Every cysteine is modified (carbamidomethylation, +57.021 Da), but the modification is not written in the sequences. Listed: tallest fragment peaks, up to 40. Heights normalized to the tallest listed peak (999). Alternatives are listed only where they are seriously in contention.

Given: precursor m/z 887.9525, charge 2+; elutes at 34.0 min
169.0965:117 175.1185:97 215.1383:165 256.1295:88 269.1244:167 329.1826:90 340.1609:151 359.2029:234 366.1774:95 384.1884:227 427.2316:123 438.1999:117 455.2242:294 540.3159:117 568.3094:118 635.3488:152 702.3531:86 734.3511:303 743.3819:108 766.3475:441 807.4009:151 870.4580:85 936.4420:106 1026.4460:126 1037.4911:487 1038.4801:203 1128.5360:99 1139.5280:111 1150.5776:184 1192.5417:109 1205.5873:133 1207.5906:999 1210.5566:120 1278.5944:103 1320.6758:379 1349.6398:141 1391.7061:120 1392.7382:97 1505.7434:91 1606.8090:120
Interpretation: APTNAIGITEGDYLPSR
How sure: near certain
Close rivals: none in contention
Mods: none
Elemental formula: C77H123N21O27
Monoisotopic mass: 1773.8897 Da
Backbone bonds with an ion: 12 of 16
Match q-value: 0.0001
Measured neutral mass: 1773.890 Da
Stretches of unproven order: A1-P2, G11-D12, Y13-L14, P15-S16
Assigned peaks: [(175.1185, "y1"), (359.2029, "y3"), (635.3488, "y5"), (807.4009, "y7"), (936.4420, "y8"), (1037.4911, "y9"), (1150.5776, "y10"), (1207.5906, "y11"), (1320.6758, "y12"), (1391.7061, "y13"), (1505.7434, "y14"), (1606.8090, "y15"), (169.0965, "b2"), (384.1884, "b4"), (455.2242, "b5"), (568.3094, "b6"), (366.1774, "b4-H2O"), (438.1999, "b5-NH3"), (427.2316, "a5"), (540.3159, "a6"), (215.1383, "internal IT")]

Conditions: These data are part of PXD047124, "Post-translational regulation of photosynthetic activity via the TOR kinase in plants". Sample organism: Nicotiana benthamiana. Sample conditions: material: leaf; treatment: biotin labelling; time: 2 h; extract: streptavidin enrichment of biotinylated proteins. The digest was prepared with trypsin. Instrument: Q Exactive; fragmentation: HCD.